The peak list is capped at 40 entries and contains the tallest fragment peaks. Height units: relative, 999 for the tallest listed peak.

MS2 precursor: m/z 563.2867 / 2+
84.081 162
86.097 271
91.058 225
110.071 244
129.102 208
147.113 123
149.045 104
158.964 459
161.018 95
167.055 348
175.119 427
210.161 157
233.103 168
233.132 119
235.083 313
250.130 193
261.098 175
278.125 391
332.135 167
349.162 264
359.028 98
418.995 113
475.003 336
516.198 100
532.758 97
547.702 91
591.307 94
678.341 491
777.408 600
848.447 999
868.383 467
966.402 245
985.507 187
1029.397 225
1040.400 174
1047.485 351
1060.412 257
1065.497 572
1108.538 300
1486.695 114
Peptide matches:
  (+26.02)-NHAVSSTLDR: favoured
Marked peaks:
84.081 162 ?
86.097 271 L/I immonium
91.058 225 ?
110.071 244 H immonium
129.102 208 ?
147.113 123 ?
149.045 104 ?
158.964 459 ?
161.018 95 ?
167.055 348 ?
175.119 427 y1
210.161 157 ?
233.103 168 ?
233.132 119 ?
235.083 313 ?
250.130 193 a2
261.098 175 b2-NH3
278.125 391 b2
332.135 167 b3-NH3
349.162 264 b3
359.028 98 ?
418.995 113 ?
475.003 336 ?
516.198 100 ?
532.758 97 ?
547.702 91 ?
591.307 94 y5
678.341 491 y6
777.408 600 y7
848.447 999 y8
868.383 467 ?
966.402 245 ?
985.507 187 y9
1029.397 225 ?
1040.400 174 ?
1047.485 351 ?
1060.412 257 ?
1065.497 572 ?
1108.538 300 ?
1486.695 114 ?

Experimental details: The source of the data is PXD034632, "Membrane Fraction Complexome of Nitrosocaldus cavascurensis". Sample source (organism): Candidatus Nitrosocaldus cavascurensis. Experimental condition: material: cell membrane fraction; medium: freshwater medium with 1 mM ammonium chloride and 1 mM pyruvate; setting: bioreactor batch culture at 68 °C, pH 7.0; extract: n-dodecyl-beta-D-maltoside solubilized membrane proteins, blue-native PAGE gel bands. Peptides were produced with trypsin as the protease. Spectra from Q Exactive HF. Fragment peaks have been charge-reduced to 1+ wherever their charge could be determined.